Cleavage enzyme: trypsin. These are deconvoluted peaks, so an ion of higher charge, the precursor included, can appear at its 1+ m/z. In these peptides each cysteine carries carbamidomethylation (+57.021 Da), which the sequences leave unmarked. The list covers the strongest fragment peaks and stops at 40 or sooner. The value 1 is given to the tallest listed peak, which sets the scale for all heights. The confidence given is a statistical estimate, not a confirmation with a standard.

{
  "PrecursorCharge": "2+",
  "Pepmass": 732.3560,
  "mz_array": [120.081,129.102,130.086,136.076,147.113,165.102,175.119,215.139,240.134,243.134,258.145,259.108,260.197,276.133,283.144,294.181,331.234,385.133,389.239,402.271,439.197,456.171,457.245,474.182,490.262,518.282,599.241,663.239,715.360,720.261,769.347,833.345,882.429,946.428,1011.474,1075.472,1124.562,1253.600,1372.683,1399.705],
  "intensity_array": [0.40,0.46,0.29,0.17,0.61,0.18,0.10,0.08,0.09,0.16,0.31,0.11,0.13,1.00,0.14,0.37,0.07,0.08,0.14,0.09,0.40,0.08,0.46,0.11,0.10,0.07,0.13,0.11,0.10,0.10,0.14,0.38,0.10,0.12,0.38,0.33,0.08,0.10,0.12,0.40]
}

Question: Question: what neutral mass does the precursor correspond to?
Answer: The neutral mass is 1462.697 Da, from (m/z − 1.00728) × 2.

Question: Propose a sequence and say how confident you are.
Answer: M[Oxidation]REDN[Deamidated]GIIEIEK
Confidence: 0.95

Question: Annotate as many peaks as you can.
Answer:
- y1-H2O, 129.102
- y1-NH3, 130.086
- y1, 147.113
- y2-H2O, 258.145
- y3, 389.239
- y4, 518.282
- b5-CH4SO, 599.241
- b5, 663.239
- b6, 720.261
- b7-CH4SO, 769.347
- b7, 833.345
- b8-CH4SO, 882.429
- b8, 946.428
- b9-CH4SO, 1011.474
- b9, 1075.472
- b10-CH4SO, 1124.562
- b11-CH4SO, 1253.600